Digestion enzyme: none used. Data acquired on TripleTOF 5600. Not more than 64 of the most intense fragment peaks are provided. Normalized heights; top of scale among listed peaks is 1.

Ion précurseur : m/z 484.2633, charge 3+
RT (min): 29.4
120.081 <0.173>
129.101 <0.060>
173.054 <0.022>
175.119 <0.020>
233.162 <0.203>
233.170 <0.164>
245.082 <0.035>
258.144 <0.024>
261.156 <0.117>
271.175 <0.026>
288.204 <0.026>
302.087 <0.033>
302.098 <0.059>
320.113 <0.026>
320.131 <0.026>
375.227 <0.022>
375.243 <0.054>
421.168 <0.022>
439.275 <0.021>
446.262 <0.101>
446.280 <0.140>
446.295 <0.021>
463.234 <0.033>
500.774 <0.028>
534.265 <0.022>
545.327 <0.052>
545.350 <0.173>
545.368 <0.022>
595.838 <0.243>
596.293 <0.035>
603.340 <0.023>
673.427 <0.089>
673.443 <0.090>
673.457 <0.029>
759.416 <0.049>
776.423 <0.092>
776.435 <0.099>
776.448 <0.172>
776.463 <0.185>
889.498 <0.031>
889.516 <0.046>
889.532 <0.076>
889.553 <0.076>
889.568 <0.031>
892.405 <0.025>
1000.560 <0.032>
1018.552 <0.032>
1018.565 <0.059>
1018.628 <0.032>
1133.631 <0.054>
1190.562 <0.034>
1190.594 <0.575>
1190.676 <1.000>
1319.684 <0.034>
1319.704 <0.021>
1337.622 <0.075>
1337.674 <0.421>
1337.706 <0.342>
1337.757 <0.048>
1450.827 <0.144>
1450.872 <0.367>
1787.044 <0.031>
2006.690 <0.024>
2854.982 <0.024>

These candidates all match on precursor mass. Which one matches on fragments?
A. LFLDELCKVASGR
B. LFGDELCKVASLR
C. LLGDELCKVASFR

B: LFGDELCKVASLR.

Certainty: confident, 99%
Fragment ions: 175.119 (y1), 288.204 (y2), 375.243 (y3), 446.280 (y4), 545.350 (y5), 673.443 (y6), 776.448 (y7), 889.532 (y8), 1018.565 (y9), 1133.631 (y10), 1190.594 (y11), 1337.674 (y12), 261.156 (b2), 271.175 (y2-NH3), 759.416 (y7-NH3), 1000.560 (y9-H2O), 500.774 (y9-H2O++), 1319.684 (y12-H2O), 233.162 (a2), 258.144 (int VAS), 302.098 (int GDE), 320.131 (int FGD), 120.081 (imm(F))